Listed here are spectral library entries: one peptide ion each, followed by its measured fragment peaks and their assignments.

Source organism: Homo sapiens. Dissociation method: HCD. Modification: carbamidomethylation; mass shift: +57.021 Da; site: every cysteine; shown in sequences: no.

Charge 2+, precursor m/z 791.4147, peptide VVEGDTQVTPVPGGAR
101.072/4 [Q immonium] | 116.071/4 | 129.103/13 |
147.113/6 | 171.150/40 [a2] | 175.119/11 [y1] |
199.145/37 [b2] | 212.103/15 [internal PGG] | 213.124/5 |
222.636/20 | 222.652/8 | 222.662/6 |
230.114/9 [internal TQ] | 302.099/4 [internal EGD] | 385.135/9 |
440.227/5 [y5-NH3] | 457.219/5 | 457.253/81 [y5] |
484.205/10 | 495.186/5 | 500.236/12 [b5] |
531.205/4 | 549.291/4 | 601.280/5 [b6] |
610.368/14 | 612.260/6 | 630.828/6 |
653.373/97 [y7] | 710.395/4 | 729.341/16 [b7] |
754.421/100 [y8] | 853.488/57 [y9] | 879.442/6 |
895.454/13 | 981.554/25 [y10] | 1082.600/26 [y11] |
1097.576/6 | 1197.622/6 [y12] | 1254.646/19 [y13] |
1383.690/20 [y14]
Confidence: very high, 99%

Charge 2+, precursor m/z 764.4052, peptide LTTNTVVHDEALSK
110.072/47 [H immonium] | 120.081/19 | 129.103/100 [y1-H2O] |
130.087/31 [y1-NH3] | 136.076/20 | 147.113/61 [y1] |
175.119/46 | 187.144/34 [a2] | 197.129/26 [b2-H2O] |
201.124/40 [internal TV] | 213.160/22 | 215.139/29 [b2] |
216.098/27 [internal TN] | 216.134/16 [y2-H2O] | 218.150/26 |
234.145/66 [y2] | 291.145/29 | 298.176/22 [b3-H2O] |
299.135/19 [internal TTN-H2O] | 317.146/16 [internal TTN] | 319.140/49 |
333.178/21 | 334.141/21 | 404.214/27 |
418.269/18 [y4] | 446.262/30 | 547.311/19 [y5] |
551.282/55 | 657.336/23 [y12++] | 662.338/26 [y6] |
665.323/17 | 690.350/18 | 755.371/20 |
799.395/74 [y7] | 898.464/85 [y8] | 997.532/32 [y9] |
1098.576/25 [y10] | 1181.587/17 [b11] | 1212.623/21 [y11] |
1313.661/22 [y12]
Confidence: very high, 99%

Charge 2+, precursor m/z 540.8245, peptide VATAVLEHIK
110.072/10 [H immonium] | 111.270/12 | 120.081/17 |
129.102/16 [y1-H2O] | 136.076/8 | 143.118/41 [a2] |
145.097/28 [internal AT-CO] | 147.113/16 [y1] | 171.113/37 [b2] |
173.092/29 [internal AT] | 213.992/14 | 226.118/11 |
226.154/8 | 227.139/8 | 231.113/9 |
251.150/12 [internal HI] | 254.150/14 [b3-H2O] | 255.019/9 |
256.003/30 | 272.161/29 [b3] | 274.013/14 |
284.010/100 | 297.193/10 | 301.060/15 |
302.059/11 | 306.988/8 | 315.039/15 |
325.188/26 [b4-H2O] | 397.254/30 [y3] | 440.288/7 |
446.198/8 | 446.764/31 [y8-H2O++] | 493.279/11 [internal LEHI] |
526.298/26 [y4] | 639.382/61 [y5] | 663.390/12 |
738.448/75 [y6] | 809.486/44 [y7] | 910.540/40 [y8] |
942.980/9
Confidence: very high, 99%

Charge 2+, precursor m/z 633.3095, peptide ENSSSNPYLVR
102.056/12 [a1] | 110.072/19 | 120.081/10 |
129.103/37 | 130.087/11 | 133.043/8 |
136.076/11 [Y immonium] | 143.118/8 | 147.113/17 |
157.061/7 | 175.119/34 [y1] | 185.165/8 [internal LV-CO] |
213.160/9 [internal LV] | 216.098/8 [a2] | 223.055/11 |
226.083/33 [b2-H2O] | 244.094/18 [b2] | 274.187/15 [y2] |
313.114/17 [b3-H2O] | 324.197/10 [y5++] | 335.175/7 |
355.126/8 | 382.137/9 | 387.273/13 [y3] |
416.299/9 | 474.242/7 | 474.743/24 |
550.336/8 [y4] | 647.389/100 [y5] | 718.389/9 |
761.432/30 [y6] | 803.480/9 | 810.419/11 |
811.419/22 | 831.477/13 | 848.463/44 [y7] |
935.497/30 [y8] | 991.505/8 | 1022.527/35 [y9] |
1120.549/10
Confidence: very high, 99%

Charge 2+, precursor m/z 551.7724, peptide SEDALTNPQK
126.056/20 | 129.103/16 [y1-H2O] | 130.087/8 [y1-NH3] |
144.066/7 | 147.113/16 [y1] | 154.050/22 |
167.056/10 | 171.077/27 | 187.072/9 [internal DA] |
189.087/100 [a2] | 217.082/67 [b2] | 221.926/22 |
225.043/12 | 226.119/29 [internal PQ] | 239.095/37 |
240.095/21 | 241.092/8 | 258.145/7 [y2-NH3] |
260.197/10 | 264.080/8 | 275.172/11 [y2] |
292.076/29 | 295.103/7 | 299.062/10 |
314.099/9 [b3-H2O] | 332.110/60 [b3] | 337.187/7 |
372.225/96 [y3] | 385.136/7 [b4-H2O] | 403.147/17 [b4] |
469.241/8 [y4-NH3] | 486.269/24 [y4] | 508.249/8 |
587.316/54 [y5] | 700.401/40 [y6] | 730.327/12 |
731.329/14 [b7] | 771.438/33 [y7] | 808.400/7 |
886.464/82 [y8]
Confidence: very high, 99%